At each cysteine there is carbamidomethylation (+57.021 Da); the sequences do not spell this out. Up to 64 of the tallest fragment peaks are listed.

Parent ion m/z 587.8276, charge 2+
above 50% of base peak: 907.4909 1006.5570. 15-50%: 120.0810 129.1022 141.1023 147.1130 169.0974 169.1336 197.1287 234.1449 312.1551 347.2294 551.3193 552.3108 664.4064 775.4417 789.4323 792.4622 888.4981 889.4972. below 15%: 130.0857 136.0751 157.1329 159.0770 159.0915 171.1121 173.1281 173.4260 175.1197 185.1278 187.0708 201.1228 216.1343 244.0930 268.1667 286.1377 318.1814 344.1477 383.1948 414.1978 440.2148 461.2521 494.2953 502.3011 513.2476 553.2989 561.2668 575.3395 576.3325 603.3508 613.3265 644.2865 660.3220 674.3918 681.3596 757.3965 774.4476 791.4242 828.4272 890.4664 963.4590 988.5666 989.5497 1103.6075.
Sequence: APVDQLGFLSK (prob. 0.99)
Modifications: none | Elemental formula: C54H87N13O16 | Calculated mass: 1173.6394 Da | Explained intensity: 74% | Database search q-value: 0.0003 | Protein match: Adenosine 5'-monophosphoramidase HINT3 (HINT3, Q9NQE9) | Protein positions: 150-160 | Taxon: Homo sapiens | Neutral mass: 1173.641 Da | Stretches of unproven order: none
Fragment matches:
m/z 907.4909: y8
m/z 1006.5570: y9
m/z 169.1336: int PV-CO
m/z 552.3108: y10²⁺
m/z 551.3193: y5
m/z 141.1023: a2
m/z 169.0974: b2
m/z 234.1449: y2
m/z 312.1551: int PVD
m/z 664.4064: y6
m/z 120.0810: F immonium
m/z 347.2294: y3
m/z 129.1022: y1-H2O
m/z 792.4622: y7
m/z 147.1130: y1
m/z 197.1287: int PV
m/z 775.4417: y7-NH3
m/z 440.2148: int PVDQ
m/z 494.2953: y4
m/z 890.4664: y8-NH3
m/z 130.0857: y1-NH3
m/z 173.1281: int LS-CO
m/z 774.4476: y7-H2O
m/z 318.1814: int LGF
m/z 268.1667: b3
m/z 201.1228: int LS
m/z 553.2989: int PVDQL
m/z 828.4272: b8
m/z 244.0930: int DQ
m/z 414.1978: int DQLG
m/z 1103.6075: y10
m/z 383.1948: b4
m/z 681.3596: b7
m/z 216.1343: y2-H2O
m/z 171.1121: int LG

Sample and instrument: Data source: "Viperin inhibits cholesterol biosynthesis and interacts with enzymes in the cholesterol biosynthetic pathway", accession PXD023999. The biological source of the sample is Homo sapiens. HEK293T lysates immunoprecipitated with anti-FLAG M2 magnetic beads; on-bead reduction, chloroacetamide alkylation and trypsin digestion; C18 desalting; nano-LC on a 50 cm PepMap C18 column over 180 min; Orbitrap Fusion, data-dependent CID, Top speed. Experimental condition: strain: HEK293T; material: cells; genotype: 3x-FLAG-viperin overexpression; treatment: anti-FLAG pull-down; extract: anti-FLAG immunoprecipitation. Proteolysis was carried out with trypsin. Instrument: Orbitrap Fusion (fragmentation by HCD).